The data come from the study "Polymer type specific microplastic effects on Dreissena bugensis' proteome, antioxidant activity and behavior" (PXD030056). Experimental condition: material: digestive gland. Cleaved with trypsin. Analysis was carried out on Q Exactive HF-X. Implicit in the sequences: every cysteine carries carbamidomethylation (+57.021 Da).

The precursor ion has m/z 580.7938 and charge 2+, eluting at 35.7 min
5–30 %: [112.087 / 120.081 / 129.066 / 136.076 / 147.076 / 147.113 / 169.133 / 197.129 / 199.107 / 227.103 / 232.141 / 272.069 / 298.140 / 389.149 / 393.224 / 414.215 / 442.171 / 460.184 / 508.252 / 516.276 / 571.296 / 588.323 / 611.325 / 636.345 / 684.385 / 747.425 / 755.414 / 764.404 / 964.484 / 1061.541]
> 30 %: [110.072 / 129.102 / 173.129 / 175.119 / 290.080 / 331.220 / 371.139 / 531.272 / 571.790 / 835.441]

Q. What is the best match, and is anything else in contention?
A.
* ECVAIAADRR | firm, 99%

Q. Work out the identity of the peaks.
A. y1 = 175.119, y2 = 331.220, y5 = 588.323, y9++ = 516.276, b2 = 290.080, b3 = 389.149, b4 = 460.184, y5-NH3 = 571.296, y6-NH3 = 684.385, y7-NH3 = 755.414, b2-H2O = 272.069, b3-H2O = 371.139, b4-H2O = 442.171, precursor-H2O++ = 571.790, imm. R-NH3 = 112.087
Probably mixed in: VPEAQKDAFR [z=2] - b2 = 197.129, y3 = 393.224, y4 = 508.252, y5 = 636.345, y6 = 764.404, y7 = 835.441, y8 = 964.484, y9 = 1061.541